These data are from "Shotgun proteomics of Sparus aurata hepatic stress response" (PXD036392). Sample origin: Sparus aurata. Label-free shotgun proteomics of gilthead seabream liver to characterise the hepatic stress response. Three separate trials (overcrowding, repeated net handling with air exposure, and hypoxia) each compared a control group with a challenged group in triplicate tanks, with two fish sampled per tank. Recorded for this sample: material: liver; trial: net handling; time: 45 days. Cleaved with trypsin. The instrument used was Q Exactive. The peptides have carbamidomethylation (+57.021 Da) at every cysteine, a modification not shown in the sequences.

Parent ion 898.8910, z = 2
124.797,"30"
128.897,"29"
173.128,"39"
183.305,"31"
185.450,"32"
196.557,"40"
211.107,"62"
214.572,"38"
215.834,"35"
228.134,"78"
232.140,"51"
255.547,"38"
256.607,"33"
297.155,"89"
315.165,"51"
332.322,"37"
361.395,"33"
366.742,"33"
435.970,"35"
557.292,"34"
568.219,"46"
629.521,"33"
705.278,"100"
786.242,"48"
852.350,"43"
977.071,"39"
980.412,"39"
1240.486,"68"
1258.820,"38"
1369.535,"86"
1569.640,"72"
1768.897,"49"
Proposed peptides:
- VQSIEMEQFHCCTK (prob. 99%)
PTMs: only the fixed ones
Theoretical neutral mass: 1795.7692 Da
Precursor error: -1.0 ppm
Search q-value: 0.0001
Protein's organism: Sparus aurata
Stretches of unproven order: V1-Q2, M6-E7, C11-K14
Peak annotations:
ion	m/z
y5	705.278
b3-H2O	297.155
y10	1369.535
b2	228.134
y12	1569.640
y9	1240.486
b2-NH3	211.107
b3	315.165
y4	568.219
y6	852.350
y7	980.412
b5	557.292